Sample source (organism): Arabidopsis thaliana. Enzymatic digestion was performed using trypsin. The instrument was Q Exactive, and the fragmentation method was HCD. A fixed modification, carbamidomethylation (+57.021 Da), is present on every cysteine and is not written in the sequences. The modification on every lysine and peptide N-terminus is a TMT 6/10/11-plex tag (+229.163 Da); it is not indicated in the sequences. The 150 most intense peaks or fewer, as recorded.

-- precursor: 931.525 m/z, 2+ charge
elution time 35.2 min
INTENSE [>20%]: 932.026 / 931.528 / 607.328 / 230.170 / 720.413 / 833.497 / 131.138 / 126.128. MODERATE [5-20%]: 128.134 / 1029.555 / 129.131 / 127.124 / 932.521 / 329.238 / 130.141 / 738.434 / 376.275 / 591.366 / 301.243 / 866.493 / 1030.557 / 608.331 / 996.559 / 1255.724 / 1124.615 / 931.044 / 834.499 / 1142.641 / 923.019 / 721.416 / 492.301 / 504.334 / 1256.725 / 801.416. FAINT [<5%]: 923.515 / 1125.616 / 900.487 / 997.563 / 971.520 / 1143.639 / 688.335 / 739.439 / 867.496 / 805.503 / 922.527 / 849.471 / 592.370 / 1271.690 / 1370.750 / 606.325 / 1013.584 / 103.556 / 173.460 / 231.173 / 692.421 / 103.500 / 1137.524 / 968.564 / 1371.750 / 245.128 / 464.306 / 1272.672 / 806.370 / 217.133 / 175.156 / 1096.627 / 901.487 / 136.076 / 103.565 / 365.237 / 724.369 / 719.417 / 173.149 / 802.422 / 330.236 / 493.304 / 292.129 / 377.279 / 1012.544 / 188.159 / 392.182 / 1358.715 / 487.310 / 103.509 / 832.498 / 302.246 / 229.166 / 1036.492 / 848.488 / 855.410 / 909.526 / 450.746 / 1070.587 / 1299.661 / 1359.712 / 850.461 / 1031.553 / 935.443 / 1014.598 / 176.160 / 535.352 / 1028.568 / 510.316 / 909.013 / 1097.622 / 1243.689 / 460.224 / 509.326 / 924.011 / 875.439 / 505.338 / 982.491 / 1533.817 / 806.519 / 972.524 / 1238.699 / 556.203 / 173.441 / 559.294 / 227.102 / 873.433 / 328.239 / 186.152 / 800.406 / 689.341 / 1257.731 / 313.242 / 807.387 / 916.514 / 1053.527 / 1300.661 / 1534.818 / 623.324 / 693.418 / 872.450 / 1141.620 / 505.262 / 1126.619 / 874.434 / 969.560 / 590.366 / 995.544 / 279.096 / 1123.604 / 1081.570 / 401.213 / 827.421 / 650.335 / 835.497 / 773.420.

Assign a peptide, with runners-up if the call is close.
VYDLIYQFSQK, 0.99

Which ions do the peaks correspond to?
126.13: tag reporter
127.12: tag reporter
128.13: tag reporter
129.13: tag reporter
130.14: tag reporter
131.14: tag reporter
136.08: imm(Y)
230.17: tag ion
231.17: tag ion M+1
279.10: internal YD
292.13: internal YQ
301.24: a1
302.25: a1 M+1
329.24: b1
376.28: y1
377.28: y1 M+1
392.18: internal YDL
464.31: a2
487.31: y2-17
492.30: b2
493.30: b2 M+1
504.33: y2
505.26: internal YDLI
505.34: y2 M+1
591.37: y3
592.37: y3 M+1
607.33: b3
608.33: b3 M+1
692.42: a4
693.42: a4 M+1
720.41: b4
721.42: b4 M+1
738.43: y4
739.44: y4 M+1
805.50: a5
833.50: b5
834.50: b5 M+1
835.50: b5 M+2
848.49: y5-18
849.47: y5-17
866.49: y5
867.50: y5 M+1
922.53: precursor-18^2
923.02: precursor-17^2
923.52: precursor-17^2 M+1
924.01: precursor-17^2 M+2
931.53: precursor^2
932.03: precursor^2 M+1
932.52: precursor^2 M+2
968.56: a6
969.56: a6 M+1
996.56: b6
997.56: b6 M+1
1029.56: y6
1030.56: y6 M+1
1031.55: y6 M+2
1096.63: a7
1097.62: a7 M+1
1124.62: b7
1125.62: b7 M+1
1126.62: b7 M+2
1142.64: y7
1143.64: y7 M+1
1238.70: y8-17
1243.69: a8
1255.72: y8
1256.73: y8 M+1
1257.73: y8 M+2
1271.69: b8
1358.72: b9
1359.71: b9 M+1
1370.75: y9
1371.75: y9 M+1
1533.82: y10
1534.82: y10 M+1

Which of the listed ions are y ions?
y1, y2, y3, y4, y5, y6, y7, y8, y9 and y10.

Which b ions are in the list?
b1, b2, b3, b4, b5, b6, b7, b8 and b9.

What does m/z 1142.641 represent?
The ion at m/z 1142.641 is y7, corresponding to the last 7 residues (IYQFSQK), charge 1+.

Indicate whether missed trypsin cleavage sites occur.
Missed sites: 0.